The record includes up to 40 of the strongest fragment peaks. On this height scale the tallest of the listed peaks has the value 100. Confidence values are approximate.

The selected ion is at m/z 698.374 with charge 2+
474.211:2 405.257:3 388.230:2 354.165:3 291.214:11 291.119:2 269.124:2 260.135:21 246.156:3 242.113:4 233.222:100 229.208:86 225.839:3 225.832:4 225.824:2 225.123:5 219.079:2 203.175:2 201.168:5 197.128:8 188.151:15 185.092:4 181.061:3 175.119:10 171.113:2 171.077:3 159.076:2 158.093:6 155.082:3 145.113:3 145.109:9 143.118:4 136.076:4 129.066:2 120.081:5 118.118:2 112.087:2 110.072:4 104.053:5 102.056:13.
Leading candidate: [iTRAQ4plex]-DMTTGIVENK[iTRAQ4plex]
How sure: probable, 90%
Calculated mass: 1394.7319 Da | Explained intensity: 18% | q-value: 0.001 | Source protein: Guanine nucleotide-binding protein G(z) subunit alpha (Gnaz, O70443) | Residues: 180-189 | Species: Mus musculus | Order not shown by the fragments: M2-E8
Interpreted peaks:
474.211:2(b_3-H2O+) 405.257:3(y_2+) 388.230:2(y_2-NH3+) 354.165:3(unassigned) 291.214:11(y_1+) 291.119:2(unassigned) 269.124:2(unassigned) 260.135:21(b_1+) 246.156:3(unassigned) 242.113:4(unassigned) 233.222:100(unassigned) 229.208:86(unassigned) 225.839:3(unassigned) 225.832:4(unassigned) 225.824:2(unassigned) 225.123:5(unassigned) 219.079:2(unassigned) 203.175:2(unassigned) 201.168:5(unassigned) 197.128:8(unassigned) 188.151:15(unassigned) 185.092:4(unassigned) 181.061:3(unassigned) 175.119:10(unassigned) 171.113:2(unassigned) 171.077:3(unassigned) 159.076:2(unassigned) 158.093:6(unassigned) 155.082:3(unassigned) 145.113:3(unassigned) 145.109:9(whole tag) 143.118:4(unassigned) 136.076:4(unassigned) 129.066:2(unassigned) 120.081:5(unassigned) 118.118:2(unassigned) 112.087:2(unassigned) 110.072:4(unassigned) 104.053:5(imm(M)) 102.056:13(imm(E)).

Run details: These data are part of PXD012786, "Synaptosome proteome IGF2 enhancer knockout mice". Species sampled: Mus musculus. Sample conditions: strain: 129S1 background; material: striatal synaptosomes; itraq channels: wild type and Igf2 enhancer knockout striatum pools. Peptides were generated by digestion with trypsin. For these measurements the instrument was Q Exactive.